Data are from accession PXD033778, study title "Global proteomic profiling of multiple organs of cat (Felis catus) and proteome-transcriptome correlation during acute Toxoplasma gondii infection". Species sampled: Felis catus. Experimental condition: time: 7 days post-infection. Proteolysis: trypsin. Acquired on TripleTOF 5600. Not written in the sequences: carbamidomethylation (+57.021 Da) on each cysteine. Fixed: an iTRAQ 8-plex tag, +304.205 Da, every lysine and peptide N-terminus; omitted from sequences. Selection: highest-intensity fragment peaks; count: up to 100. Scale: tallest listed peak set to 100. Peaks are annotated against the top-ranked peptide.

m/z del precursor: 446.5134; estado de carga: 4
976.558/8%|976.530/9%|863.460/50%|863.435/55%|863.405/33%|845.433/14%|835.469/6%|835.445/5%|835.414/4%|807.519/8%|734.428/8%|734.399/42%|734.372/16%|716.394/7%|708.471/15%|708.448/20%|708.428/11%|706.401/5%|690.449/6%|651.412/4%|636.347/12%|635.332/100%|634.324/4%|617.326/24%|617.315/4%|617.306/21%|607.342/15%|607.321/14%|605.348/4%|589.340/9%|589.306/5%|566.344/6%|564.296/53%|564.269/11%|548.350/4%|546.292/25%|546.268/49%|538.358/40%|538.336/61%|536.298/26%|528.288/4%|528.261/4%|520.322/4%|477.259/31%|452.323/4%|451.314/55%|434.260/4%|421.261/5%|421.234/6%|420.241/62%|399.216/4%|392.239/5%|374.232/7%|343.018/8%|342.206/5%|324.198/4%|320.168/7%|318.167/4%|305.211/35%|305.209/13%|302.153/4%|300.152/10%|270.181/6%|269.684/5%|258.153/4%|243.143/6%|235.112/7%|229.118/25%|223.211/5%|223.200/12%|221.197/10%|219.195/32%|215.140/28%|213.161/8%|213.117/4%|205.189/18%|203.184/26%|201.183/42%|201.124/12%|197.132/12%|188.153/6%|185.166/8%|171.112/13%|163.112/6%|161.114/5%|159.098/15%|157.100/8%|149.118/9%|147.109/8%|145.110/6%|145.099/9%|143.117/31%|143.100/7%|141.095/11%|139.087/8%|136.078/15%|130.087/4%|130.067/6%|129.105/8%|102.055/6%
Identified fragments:
102.06: imm E
269.68: y2 2+
270.18: int. IVG
305.21: cleaved tag
342.21: int. VEI
392.24: a1
420.24: b1
451.31: y1
477.26: b2
536.30: a3
538.36: y2
546.29: b3-H2O
564.30: b3
566.34: y8-NH3 2+
617.32: b4-H2O
635.33: b4
690.45: y4-H2O
706.40: a5
708.45: y4
716.39: b5-H2O
734.40: b5
807.52: y5
835.45: a6
845.43: b6-H2O
863.44: b6
976.53: b7
First choice: DGSAVEIVGLSK
Confidence: confident
Not ruled out: none in contention
PTMs: only the fixed ones
Elemental formula: C64[13C]14H135N19[15N]2O25
Calculated monoisotopic mass: 1782.0348 Da
Mass error: -5.8 ppm
Share of listed intensity explained: 41%
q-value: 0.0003
Species: Felis catus